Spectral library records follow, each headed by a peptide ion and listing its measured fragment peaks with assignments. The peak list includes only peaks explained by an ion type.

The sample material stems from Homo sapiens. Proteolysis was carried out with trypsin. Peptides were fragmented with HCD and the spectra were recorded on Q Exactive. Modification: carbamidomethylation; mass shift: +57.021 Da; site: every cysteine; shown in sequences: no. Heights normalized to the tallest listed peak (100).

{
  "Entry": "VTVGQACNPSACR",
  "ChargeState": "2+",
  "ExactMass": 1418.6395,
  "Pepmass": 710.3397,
  "mz_values": [1120.4800,935.3963,590.2793,864.3555,201.1259,704.3242,173.1303,183.1150,1219.5505,282.1850,1063.4553,285.1595,175.1207,1103.4548,186.0893,335.1534,610.2845,101.0722,552.2302,601.7600,406.1921,357.2159,523.2324,386.2072,493.2242,258.1505,1046.4287,560.7486],
  "intensity_values": [100,96,86,74,47,42,34,33,30,27,26,17,15,14,14,12,11,11,10,9,8,7,7,7,7,7,7,6],
  "assignment": ["y10","y8","y5","y7","b2","y6","a2","b2-H2O","y11","b3-H2O","y9","int. VGQ","y1","y10-NH3","int. GQ","y2","y11 2+","imm. Q","y10-NH3 2+","y11-NH3 2+","y3","b4","y9-H2O 2+","int. TVGQ","y4","int. TVG","y9-NH3","y10 2+"]
}
Confidence in the match: 99%